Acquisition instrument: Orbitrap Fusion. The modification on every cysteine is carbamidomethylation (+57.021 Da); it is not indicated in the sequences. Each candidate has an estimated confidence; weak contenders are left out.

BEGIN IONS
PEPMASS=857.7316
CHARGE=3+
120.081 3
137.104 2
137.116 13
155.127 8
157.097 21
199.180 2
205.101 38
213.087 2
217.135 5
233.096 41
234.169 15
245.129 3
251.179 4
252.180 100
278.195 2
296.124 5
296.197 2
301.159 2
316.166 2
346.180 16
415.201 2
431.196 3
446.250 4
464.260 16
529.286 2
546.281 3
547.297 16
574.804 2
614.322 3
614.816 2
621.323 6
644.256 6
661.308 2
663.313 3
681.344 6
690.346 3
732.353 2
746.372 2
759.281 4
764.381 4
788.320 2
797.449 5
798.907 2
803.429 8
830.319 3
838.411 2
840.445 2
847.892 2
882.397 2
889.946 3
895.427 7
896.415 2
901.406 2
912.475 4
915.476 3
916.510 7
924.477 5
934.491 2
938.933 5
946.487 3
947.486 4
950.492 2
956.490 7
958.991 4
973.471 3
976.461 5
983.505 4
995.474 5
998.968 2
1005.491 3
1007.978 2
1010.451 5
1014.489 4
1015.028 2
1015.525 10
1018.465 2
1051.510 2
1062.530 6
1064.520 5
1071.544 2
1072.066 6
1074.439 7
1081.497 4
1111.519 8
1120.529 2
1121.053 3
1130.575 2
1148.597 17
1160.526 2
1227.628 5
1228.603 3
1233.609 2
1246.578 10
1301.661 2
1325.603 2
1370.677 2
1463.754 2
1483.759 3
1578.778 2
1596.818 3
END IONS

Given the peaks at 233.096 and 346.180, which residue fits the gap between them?
Observed difference: 113.084. Matching residue: leucine or isoleucine (L/I). Residue mass: 113.084.

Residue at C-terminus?
Lysine, symbol K.

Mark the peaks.
ion	m/z
y1 +K[Label:13C(6)15N(2)]	155.127
y2 +P	252.180
y4 +PD	464.260
y7 +GK[Label:13C(6)15N(2)]T[Phospho]	838.411
y8 +G	895.427
y9 +D	1010.451
y10 +A	1081.497
y12 +PF	1325.603
y12(2+)	663.313
y17(2+)	973.471
b2 +TM	233.096
b3 +I	346.180
b8	1018.465
b10 +LD	1246.578
b20(2+)	1160.526
y1-H2O	137.116
y2-H2O	234.169
y4-H2O	446.250
y5-H3PO4	547.297
y8-H3PO4	797.449
y9-H3PO4	912.475
y10-H3PO4	983.505
y11-H3PO4	1130.575
y12-H3PO4	1227.628
y12-H3PO4(2+)	614.322
y17-H3PO4(2+)	924.477
y18-H3PO4(2+)	1007.978
y19-H3PO4(2+)	1064.520
y20-H3PO4(2+)	1121.053
b10-H3PO4	1148.597
b10-H3PO4(2+)	574.804
b13-H3PO4	1463.754
b14-H3PO4	1578.778
b18-H3PO4(2+)	1005.491
b20-H3PO4(2+)	1111.519
a2	205.101
int. DP	213.087
int. MI-CO	217.135
int. MI	245.129
int. PFA	316.166
int. DPFA	431.196
int. PER[Label:13C(6)15N(4)]LD	621.323
imm. F	120.081
y12-H3PO4(2+) isotope	614.816

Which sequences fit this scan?
TMIIS[Phospho]PER[Label:13C(6)15N(4)]LDPFADGGK[Label:13C(6)15N(2)]T[Phospho]PDPK[Label:13C(6)15N(2)], 0.99